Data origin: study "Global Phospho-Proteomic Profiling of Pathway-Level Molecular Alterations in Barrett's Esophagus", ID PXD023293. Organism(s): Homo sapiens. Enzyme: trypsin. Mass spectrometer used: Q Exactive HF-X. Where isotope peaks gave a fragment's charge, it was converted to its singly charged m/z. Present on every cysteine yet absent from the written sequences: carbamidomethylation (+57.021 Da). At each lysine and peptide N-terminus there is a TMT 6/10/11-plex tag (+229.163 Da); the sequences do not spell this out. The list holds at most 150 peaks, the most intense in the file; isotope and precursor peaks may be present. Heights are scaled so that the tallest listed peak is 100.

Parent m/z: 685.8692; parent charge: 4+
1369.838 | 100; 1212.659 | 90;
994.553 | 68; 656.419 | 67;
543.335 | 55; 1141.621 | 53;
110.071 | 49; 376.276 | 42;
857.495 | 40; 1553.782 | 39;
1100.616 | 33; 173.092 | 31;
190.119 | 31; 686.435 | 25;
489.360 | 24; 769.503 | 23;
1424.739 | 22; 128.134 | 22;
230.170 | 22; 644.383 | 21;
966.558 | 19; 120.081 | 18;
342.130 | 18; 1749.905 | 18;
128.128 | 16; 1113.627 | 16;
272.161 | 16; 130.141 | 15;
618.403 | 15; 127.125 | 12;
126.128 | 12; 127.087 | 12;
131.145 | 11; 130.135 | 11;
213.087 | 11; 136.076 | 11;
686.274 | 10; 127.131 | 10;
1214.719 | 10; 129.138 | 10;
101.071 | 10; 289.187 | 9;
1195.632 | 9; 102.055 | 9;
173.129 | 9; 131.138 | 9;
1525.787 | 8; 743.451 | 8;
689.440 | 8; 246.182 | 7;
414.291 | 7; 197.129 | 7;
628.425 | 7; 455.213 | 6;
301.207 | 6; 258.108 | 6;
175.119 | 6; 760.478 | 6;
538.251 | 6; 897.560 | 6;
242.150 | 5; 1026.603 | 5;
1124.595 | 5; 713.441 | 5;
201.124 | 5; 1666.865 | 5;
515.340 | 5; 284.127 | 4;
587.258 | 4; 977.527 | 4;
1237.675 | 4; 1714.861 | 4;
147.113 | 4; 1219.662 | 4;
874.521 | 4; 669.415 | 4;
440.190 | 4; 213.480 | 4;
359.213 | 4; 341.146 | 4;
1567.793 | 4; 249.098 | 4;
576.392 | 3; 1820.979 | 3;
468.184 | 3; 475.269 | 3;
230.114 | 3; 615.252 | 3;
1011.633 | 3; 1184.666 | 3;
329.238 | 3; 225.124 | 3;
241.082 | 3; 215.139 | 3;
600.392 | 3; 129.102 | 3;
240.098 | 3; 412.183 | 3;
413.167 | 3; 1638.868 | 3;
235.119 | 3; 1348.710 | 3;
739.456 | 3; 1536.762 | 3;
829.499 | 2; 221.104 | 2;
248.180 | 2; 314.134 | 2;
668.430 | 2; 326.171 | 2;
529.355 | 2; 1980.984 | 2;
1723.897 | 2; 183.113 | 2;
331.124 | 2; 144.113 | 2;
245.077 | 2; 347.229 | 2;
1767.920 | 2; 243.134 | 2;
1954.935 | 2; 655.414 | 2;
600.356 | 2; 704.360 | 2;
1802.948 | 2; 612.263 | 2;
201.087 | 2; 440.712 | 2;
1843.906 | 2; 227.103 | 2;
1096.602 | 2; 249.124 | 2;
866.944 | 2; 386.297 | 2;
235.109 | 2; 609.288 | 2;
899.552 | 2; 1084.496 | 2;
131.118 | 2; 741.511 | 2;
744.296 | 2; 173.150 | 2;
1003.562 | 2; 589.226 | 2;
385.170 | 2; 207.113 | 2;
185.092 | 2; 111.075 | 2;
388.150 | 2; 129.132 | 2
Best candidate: AIELLQEFSDQHPENAAEIK
Probability: 99%
Not ruled out: n/a
PTMs: only the fixed ones
Molecular formula: C116[13C]8H196N28[15N]2O39
Theoretical neutral mass: 2739.4485 Da
Precursor mass error: -0.3 ppm
Intensity explained: 42%
Cleavages seen: 17 of 19
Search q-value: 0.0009
Species: Homo sapiens
Assigned peaks: y1 376.276; y2 489.360; y3 618.403; y4 689.440; y5 760.478; y6 874.521; y7 1003.562; y8 1100.616; y9 1237.675; y12 1567.793; y13 1714.861; y14 1843.906; b1 301.207; b2 414.291; b3 543.335; b4 656.419; b5 769.503; b6 897.560; b7 1026.603; b15 1980.984; y3-H2O 600.392; y5-NH3 743.451; y6-NH3 857.495; y9-H2O 1219.662; y10-NH3 1348.710; y15-NH3 1954.935; a2 386.297; a3 515.340; a4 628.425; a5 741.511; internal SDQ 331.124; internal PEN 341.146; internal PENA 412.183; internal SDQH 468.184; internal PENAAE 612.263; immonium Q 101.071; immonium E 102.055; immonium H 110.071; immonium F 120.081; whole tag 230.170; reporter ion 126.128; reporter ion 127.125; reporter ion 127.131; reporter ion 128.128; reporter ion 128.134; reporter ion 129.132; reporter ion 129.138; reporter ion 130.135; reporter ion 130.141; reporter ion 131.138; reporter ion 131.145; immonium H isotope 111.075